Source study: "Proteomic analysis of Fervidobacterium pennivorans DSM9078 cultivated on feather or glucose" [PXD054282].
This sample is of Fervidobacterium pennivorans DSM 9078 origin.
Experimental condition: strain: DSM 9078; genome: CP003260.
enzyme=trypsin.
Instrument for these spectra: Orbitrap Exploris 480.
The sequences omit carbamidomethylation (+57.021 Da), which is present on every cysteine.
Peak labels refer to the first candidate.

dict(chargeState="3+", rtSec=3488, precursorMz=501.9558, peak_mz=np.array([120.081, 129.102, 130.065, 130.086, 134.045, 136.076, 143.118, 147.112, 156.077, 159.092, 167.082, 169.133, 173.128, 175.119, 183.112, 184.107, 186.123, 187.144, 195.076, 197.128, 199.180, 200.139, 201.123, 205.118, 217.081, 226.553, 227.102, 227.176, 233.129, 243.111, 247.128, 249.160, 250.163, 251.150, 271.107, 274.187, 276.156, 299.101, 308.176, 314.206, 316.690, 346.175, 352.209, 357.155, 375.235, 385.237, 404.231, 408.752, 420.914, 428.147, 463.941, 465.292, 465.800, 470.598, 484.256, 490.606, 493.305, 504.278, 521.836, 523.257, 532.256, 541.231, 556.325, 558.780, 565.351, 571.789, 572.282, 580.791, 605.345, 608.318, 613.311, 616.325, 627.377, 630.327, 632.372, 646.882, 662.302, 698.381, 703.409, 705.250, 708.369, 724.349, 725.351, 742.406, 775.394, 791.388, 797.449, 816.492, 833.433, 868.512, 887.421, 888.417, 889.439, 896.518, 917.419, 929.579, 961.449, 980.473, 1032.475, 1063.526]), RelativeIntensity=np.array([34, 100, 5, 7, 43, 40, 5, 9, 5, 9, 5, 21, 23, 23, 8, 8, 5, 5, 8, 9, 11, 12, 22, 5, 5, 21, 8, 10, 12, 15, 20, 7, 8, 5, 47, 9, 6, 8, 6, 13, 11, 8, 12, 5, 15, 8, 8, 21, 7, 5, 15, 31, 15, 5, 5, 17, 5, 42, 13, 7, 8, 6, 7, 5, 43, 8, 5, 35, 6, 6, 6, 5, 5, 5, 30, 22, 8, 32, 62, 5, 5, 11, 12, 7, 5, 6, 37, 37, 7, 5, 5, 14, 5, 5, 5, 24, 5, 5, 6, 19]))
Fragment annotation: {"136.076": "immonium Y", "175.119": "y1", "184.107": "a2", "195.076": "b2-NH3", "274.187": "y2", "308.176": "y5-NH3^2", "314.206": "internal-SIL", "316.690": "y5^2", "352.209": "y6^2", "357.155": "b3-H2O", "375.235": "y3", "408.752": "y7^2", "463.941": "y12^3", "465.292": "y8^2", "504.278": "y4", "521.836": "y9^2", "565.351": "y10^2", "632.372": "y5", "646.882": "y11^2", "703.409": "y6", "816.492": "y7", "929.579": "y8"}
Likeliest peptide: NPYSILLAKETVR
Conf.: very strong, 99%
Other candidates: none found
Chemical formula: C68H114N18O20
Calculated monoisotopic mass: 1502.8457 Da
Error: -0.1 ppm
Share of listed intensity explained: 35%
Cleavages seen: 12 of 12
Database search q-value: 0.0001
From protein: Alcohol dehydrogenase, class IV (Ferpe_1767, H9UE77)
Observed mass: 1502.846 Da